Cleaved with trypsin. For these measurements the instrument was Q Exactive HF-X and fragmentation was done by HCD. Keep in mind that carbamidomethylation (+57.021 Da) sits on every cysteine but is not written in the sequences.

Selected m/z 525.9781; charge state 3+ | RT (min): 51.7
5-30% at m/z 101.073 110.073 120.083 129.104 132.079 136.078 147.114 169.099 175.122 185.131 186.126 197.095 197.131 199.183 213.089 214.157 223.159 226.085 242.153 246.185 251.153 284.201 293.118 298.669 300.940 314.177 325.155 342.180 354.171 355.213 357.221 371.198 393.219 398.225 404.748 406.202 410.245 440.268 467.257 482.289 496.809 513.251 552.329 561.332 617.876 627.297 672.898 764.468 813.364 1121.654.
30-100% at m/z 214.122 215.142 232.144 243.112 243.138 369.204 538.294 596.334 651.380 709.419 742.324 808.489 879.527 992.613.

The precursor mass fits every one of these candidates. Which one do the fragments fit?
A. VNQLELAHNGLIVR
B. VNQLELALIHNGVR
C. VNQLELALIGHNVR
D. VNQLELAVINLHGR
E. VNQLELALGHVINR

Option D.

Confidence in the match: 99%
Annotation:
* 709.419 = y6+
* 596.334 = y5+
* 879.527 = y8+
* 808.489 = y7+
* 243.138 = internal-LE
* 369.204 = y3+
* 214.122 = b2+
* 232.144 = y2+
* 243.112 = internal-NQ
* 215.142 = internal-LE-CO
* 992.613 = y9+
* 440.268 = y8++
* 1121.654 = y10+
* 342.180 = b3+
* 482.289 = y4+
* 101.073 = immonium Q
* 197.095 = b2-NH3+
* 496.809 = y9++
* 404.748 = y7++
* 355.213 = y6++
* 110.073 = immonium H
* 672.898 = b12++
* 185.131 = internal-LA
* 214.157 = internal-QL-CO
* 561.332 = y10++
* 314.177 = internal-ELA
* 617.876 = y11++
* 552.329 = y10-H2O++
* 325.155 = b3-NH3+
* 242.153 = internal-QL
* 284.201 = internal-LAV
* 371.198 = internal-QLE
* 298.669 = y5++
* 175.122 = y1+
* 186.126 = a2+
Probable second peptide in the scan: HLFDNDALIYEVK (3+), giving y1+ 147.114, y2+ 246.185, b2+ 251.153, b3+ 398.225, b4+ 513.251, y4+ 538.294, b5+ 627.297, y5+ 651.380, b6+ 742.324, y6+ 764.468, b7+ 813.364